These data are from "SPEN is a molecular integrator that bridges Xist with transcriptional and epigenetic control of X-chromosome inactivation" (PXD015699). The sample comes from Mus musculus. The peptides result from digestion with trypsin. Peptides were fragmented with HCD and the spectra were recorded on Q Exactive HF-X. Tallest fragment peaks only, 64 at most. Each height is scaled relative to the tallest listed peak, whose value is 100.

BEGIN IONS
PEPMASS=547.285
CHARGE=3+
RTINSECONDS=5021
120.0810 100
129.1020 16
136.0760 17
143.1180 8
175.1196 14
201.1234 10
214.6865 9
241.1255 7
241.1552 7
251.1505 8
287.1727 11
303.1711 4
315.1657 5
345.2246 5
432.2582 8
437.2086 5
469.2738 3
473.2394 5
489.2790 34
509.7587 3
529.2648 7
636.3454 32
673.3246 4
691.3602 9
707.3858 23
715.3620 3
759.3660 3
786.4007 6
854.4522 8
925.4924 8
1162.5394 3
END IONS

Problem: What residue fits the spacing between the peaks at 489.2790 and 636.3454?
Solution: Subtraction gives 147.0664, which matches the residue mass of phenylalanine (F) (147.0684).

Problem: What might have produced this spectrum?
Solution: SGGITGIEAFAFGSGLR, 99%

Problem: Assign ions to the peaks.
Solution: 120.0810 (imm. F); 489.2790 (y5); 636.3454 (y6); 707.3858 (y7); 175.1196 (y1); 287.1727 (a4); 854.4522 (y8); 432.2582 (y4); 925.4924 (y9); 786.4007 (b9); 345.2246 (y3); 315.1657 (b4); 473.2394 (b6); 715.3620 (b8)

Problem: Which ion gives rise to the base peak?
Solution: m/z 120.0810 is identified as imm. F, representing the immonium ion of phenylalanine.

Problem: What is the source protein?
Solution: Histone-lysine N-methyltransferase SETD1A (Setd1a, E9PYH6), residues 884 to 900; the same sequence is also encoded elsewhere (other genes: 1).

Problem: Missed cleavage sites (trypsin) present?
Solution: None were missed.